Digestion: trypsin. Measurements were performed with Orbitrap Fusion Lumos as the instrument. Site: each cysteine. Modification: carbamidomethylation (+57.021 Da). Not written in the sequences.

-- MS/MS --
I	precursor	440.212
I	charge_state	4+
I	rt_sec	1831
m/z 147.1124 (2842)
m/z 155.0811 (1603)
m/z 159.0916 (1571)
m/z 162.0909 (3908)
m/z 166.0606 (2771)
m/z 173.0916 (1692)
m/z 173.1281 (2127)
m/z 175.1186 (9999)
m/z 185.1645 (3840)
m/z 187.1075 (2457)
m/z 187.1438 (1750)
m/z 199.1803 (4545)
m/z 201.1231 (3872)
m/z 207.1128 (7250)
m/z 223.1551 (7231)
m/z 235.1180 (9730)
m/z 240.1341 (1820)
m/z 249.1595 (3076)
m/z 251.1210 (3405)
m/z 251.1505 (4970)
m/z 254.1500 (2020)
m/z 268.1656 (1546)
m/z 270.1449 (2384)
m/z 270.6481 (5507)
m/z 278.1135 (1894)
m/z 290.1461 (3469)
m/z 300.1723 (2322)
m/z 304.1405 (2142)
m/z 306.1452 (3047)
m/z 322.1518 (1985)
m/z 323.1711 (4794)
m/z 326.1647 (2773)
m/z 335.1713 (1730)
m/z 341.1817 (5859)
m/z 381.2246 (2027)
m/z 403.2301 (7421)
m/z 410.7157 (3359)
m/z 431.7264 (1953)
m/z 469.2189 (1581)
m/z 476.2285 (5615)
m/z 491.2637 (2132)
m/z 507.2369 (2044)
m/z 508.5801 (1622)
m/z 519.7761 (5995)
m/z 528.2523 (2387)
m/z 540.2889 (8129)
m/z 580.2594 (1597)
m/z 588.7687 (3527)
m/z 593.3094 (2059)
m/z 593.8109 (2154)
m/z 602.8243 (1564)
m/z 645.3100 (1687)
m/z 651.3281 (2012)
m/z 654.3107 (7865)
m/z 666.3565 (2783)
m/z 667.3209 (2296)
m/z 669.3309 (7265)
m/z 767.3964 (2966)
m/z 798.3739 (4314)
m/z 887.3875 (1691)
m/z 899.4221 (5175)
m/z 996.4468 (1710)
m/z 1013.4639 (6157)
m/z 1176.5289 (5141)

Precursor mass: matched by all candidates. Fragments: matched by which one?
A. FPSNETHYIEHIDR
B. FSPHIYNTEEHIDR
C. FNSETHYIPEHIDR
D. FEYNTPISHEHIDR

(B)
Compare the matched b and y ions: 8 for A, 17 for B, 7 for C and 7 for D.

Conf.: confident, 99%
Peak annotations: 175.12 -> y1, 290.15 -> y2, 403.23 -> y3, 540.29 -> y4, 270.65 -> y4^2, 669.33 -> y5, 335.17 -> y5^2, 798.37 -> y6, 899.42 -> y7, 1013.46 -> y8, 507.24 -> y8^2, 1176.53 -> y9, 588.77 -> y9^2, 645.31 -> y10^2, 476.23 -> y11^3, 508.58 -> y12^3, 469.22 -> b4, 326.16 -> y5-H2O^2, 996.45 -> y8-NH3, 580.26 -> y9-NH3^2, 207.11 -> a2, 223.16 -> internal HI-CO, 235.12 -> internal PH, 251.15 -> internal HI, 278.11 -> internal YN, 304.14 -> internal SPH-H2O, 322.15 -> internal SPH